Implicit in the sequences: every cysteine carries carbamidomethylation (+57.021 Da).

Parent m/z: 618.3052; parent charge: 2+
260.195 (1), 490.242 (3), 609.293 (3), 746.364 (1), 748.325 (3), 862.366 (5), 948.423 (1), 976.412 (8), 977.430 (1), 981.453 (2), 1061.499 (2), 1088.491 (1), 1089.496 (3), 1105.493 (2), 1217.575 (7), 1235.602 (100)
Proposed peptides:
1) ARFDEENNLK (prob. 0.99)
Formula: C52H82N16O19
Calculated mass: 1234.5942 Da
Precursor mass error: +1.3 ppm
Backbone bonds with an ion: 5 of 9
From protein: Polyphosphate kinase (ppk1, A0A0H3C7E3)
Taxon: Caulobacter vibrioides
Neutral mass: 1234.596 Da
Order taken from the database: A1-D4
Explained peaks: y2 at 260.195 | b4 at 490.242 | precursor-H2O++ at 609.293 | y6 at 746.364 | b6 at 748.325 | b7 at 862.366 | b8 at 976.412 | a9 at 1061.499 | b9 at 1089.496 | precursor at 1235.602

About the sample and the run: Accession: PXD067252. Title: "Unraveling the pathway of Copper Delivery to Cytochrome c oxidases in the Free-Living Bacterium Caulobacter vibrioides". Sample species: Caulobacter vibrioides NA1000. Conditions of this sample: strain: NA1000; material: whole cells. Digestion protease: trypsin. The instrument was timsTOF Pro.